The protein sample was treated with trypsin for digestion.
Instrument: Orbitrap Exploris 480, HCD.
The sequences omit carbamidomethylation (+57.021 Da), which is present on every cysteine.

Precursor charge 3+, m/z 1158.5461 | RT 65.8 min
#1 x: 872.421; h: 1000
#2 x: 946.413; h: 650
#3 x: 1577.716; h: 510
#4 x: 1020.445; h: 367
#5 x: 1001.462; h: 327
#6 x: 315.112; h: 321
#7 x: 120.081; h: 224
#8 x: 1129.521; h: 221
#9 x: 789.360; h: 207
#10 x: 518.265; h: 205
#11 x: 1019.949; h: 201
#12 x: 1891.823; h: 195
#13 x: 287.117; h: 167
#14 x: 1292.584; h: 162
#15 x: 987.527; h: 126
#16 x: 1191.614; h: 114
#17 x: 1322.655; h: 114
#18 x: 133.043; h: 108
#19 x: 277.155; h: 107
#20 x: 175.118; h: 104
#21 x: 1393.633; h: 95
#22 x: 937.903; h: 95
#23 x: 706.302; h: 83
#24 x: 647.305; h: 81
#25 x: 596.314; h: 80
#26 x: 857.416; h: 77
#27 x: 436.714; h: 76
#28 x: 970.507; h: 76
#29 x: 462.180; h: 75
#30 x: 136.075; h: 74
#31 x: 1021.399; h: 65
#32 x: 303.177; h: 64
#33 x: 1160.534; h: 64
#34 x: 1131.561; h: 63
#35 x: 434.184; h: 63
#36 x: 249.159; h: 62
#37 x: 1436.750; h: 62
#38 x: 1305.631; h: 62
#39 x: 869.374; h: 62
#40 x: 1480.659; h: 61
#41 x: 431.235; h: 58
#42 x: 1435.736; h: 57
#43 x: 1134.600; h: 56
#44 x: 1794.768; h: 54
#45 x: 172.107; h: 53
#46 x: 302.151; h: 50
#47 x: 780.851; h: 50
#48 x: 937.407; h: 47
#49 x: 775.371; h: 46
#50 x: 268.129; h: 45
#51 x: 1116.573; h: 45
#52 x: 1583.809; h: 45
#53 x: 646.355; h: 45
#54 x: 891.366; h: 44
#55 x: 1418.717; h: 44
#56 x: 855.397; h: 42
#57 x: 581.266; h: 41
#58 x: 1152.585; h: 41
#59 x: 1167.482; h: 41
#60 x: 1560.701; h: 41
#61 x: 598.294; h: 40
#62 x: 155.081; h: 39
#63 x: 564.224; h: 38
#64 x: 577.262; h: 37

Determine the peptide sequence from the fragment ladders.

Precursor (3+) at m/z 1158.5461: neutral mass 3472.616 Da.

Start at 19.018 (water plus a proton) and follow the y series from the C-terminus:
y1 175.118: +156.100 = R
y2 303.177: +128.059 = Q
y3 431.235: +128.058 = Q
y4 518.265: +87.030 = S
y5 647.305: +129.040 = E
y6 775.371: +128.066 = Q
y7 872.421: +97.050 = P
y8 1001.462: +129.041 = E
y9 1129.521: +128.059 = Q
y10 1292.584: +163.063 = Y
y11 1393.633: +101.049 = T
y12 1480.659: +87.026 = S
y13 1577.716: +97.057 = P
y15 1794.768: +217.052 = a gap consistent with C(+57.02) + G
y16 1891.823: +97.055 = P
Spacing between the final y ion and MH+: 1581.80 = a stretch of undetermined residues

Series: b; read from: N-terminus; start: a proton (1.007):
b2 277.155: +276.148 = a gap consistent with L/I + Y
b(n) 646.355: +369.200 = a stretch of undetermined residues
b(n) 987.527: +341.172 = a stretch of undetermined residues
b(n) 1134.600: +147.073 = F
b(n) 1191.614: +57.014 = G
b(n) 1322.655: +131.041 = M
b(n) 1435.736: +113.081 = L/I

The complement of y 1891.823 lies 147.07 from b 1435.736: F

Partial sequence: {276.148}{369.200}{341.172}FGMLFP{217.052}PSTYQEPQESQQR. L is written for L/I.

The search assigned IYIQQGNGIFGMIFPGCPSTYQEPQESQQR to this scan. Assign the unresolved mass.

IY weighs 276.147, for the gap of 276.148.
IQQ weighs 369.201, for the gap of 369.200.
GNGI weighs 341.170, for the gap of 341.172.
GC[Carbamidomethyl] weighs 217.052, for the gap of 217.052.
Calculated mass 3472.618 Da; observed 3472.616 Da.

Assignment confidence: 99%
Peak assignments: immonium F (120.081), immonium C(cam) (133.043), immonium Y (136.075), PG internal (155.081), y1 (175.118), a2 (249.159), b2 (277.155), GMI internal (302.151), y2 (303.177), PGC internal (315.112), y3 (431.235), y7(2+) (436.714), FPGC internal (462.180), y4 (518.265), PSTYQ internal (577.262), b5 (646.355), y5 (647.305), PSTYQE internal (706.302), y6 (775.371), y13-NH3(2+) (780.851), y13(2+) (789.360), y7-NH3 (855.397), b8-NH3 (857.416), y14(2+) (869.374), y7 (872.421), y16-H2O(2+) (937.407), y16-NH3(2+) (937.903), y16(2+) (946.413), b9 (987.527), y8 (1001.462), y17(2+) (1019.949), y17(2+) iso1 (1020.445), b10-H2O (1116.573), y9 (1129.521), b10 (1134.600), b11 (1191.614), y10 (1292.584), b12-NH3 (1305.631), b12 (1322.655), y11 (1393.633), b13-NH3 (1418.717), b13 (1435.736), b13 iso1 (1436.750), y12 (1480.659), y13-NH3 (1560.701), y13 (1577.716), y15 (1794.768), y16 (1891.823)